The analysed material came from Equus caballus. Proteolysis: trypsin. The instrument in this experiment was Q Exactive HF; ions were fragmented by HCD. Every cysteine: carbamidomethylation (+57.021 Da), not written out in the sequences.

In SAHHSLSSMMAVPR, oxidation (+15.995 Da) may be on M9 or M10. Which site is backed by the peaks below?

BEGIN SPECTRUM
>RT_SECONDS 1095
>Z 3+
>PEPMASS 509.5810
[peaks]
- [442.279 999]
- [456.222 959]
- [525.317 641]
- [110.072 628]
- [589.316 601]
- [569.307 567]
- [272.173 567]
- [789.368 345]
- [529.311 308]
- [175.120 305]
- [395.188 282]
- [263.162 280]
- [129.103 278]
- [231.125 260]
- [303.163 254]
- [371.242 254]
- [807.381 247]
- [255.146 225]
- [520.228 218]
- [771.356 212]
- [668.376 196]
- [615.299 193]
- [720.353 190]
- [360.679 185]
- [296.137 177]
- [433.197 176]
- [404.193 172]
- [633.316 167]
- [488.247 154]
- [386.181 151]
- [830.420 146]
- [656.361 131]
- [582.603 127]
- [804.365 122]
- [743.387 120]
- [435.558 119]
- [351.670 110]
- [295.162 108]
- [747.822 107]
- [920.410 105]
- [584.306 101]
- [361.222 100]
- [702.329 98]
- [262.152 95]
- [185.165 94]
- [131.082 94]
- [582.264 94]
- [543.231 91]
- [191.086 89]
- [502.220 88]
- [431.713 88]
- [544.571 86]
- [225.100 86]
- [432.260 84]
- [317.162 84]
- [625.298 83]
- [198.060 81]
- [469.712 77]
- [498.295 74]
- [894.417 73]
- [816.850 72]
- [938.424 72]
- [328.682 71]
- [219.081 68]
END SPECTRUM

y5^2+ at 295.162, b9^2+ at 469.712 and y5 at 589.316 will fit M10 but will not fit M9. Modified at M10: SAHHSLSSMM[+15.9949]AVPR.

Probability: 99%
Assigned peaks: Imm-H 110.072, a2 131.082, y1 175.120, SM-CO internal 191.086, SM internal 219.081, HS internal 225.100, y2-NH3 255.146, y5-CH4SO^2+ 263.162, y2 272.173, y5^2+ 295.162, b3 296.137, b6^2+ 317.162, b7-H2O^2+ 351.670, b7^2+ 360.679, y3 371.242, b8-H2O^2+ 395.188, b8^2+ 404.193, b4 433.197, y4 442.279, b9^2+ 469.712, p-CH4SO^3+ 488.247, b5-H2O 502.220, b5 520.228, y5-CH4SO 525.317, b10^2+ 543.231, y5 589.316, b6-H2O 615.299, b6 633.316, y6-CH4SO 656.361, b7-H2O 702.329, b7 720.353, y7-CH4SO 743.387, b8-H2O 789.368, b8 807.381, y8-CH4SO 830.420, y8 894.417, b9-H2O 920.410, b9 938.424